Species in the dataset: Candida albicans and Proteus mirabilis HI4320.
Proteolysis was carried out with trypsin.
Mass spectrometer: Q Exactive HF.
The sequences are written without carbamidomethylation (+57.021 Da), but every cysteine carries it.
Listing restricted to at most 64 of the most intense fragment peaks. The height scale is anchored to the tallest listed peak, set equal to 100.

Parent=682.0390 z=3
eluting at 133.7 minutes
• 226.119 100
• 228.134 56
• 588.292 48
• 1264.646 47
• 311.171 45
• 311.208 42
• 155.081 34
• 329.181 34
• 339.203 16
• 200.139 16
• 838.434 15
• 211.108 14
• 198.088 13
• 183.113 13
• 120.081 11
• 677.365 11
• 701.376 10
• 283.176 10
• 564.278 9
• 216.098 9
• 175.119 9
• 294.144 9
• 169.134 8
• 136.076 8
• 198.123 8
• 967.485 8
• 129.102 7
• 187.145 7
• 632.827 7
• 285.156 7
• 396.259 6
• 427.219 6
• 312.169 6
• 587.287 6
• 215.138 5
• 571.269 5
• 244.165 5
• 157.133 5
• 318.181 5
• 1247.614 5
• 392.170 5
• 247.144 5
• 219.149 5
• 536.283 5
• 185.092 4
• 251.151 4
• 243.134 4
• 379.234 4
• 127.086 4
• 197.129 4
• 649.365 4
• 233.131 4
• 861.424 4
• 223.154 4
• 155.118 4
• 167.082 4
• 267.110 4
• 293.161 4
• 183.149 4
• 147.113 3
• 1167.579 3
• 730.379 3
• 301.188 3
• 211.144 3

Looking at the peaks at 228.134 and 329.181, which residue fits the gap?
Subtraction gives 101.047, which matches the residue mass of threonine (T) (101.048).

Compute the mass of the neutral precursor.
M = (m/z − 1.00728) × 3 = 2043.095 Da.

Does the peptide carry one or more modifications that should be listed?
No modification to report.

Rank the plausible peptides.
LNTLPGAIPSLEHLPVGCR 0.99

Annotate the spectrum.
127.09,PG-CO internal
155.08,PG internal
167.08,PS-H2O internal
169.13,PV-CO internal
175.12,y(1)
183.15,LP-CO internal
185.09,PS internal
187.15,TL-CO internal
197.13,PV internal
198.09,NT-H2O internal
200.14,a(2)
211.11,b(2)-NH3
211.14,LP internal
215.14,TL internal
216.10,NT internal
223.15,HL-CO internal
226.12,PGA internal
228.13,b(2)
243.13,LE internal
251.15,HL internal
267.11,EH internal
301.19,a(3)
311.17,b(3)-H2O
329.18,b(3)
339.20,LPGA internal
392.17,y(3)
427.22,PSLE internal
564.28,PSLEH internal
571.27,y(5)-NH3
588.29,y(5)
632.83,y(11)++
649.37,b(7)-H2O
677.37,PSLEHL internal
701.38,y(6)
838.43,y(7)
967.49,y(8)
1247.61,y(11)-NH3
1264.65,y(11)

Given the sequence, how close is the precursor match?
The mass error is +0.8 ppm, as the calculated m/z is 682.0385.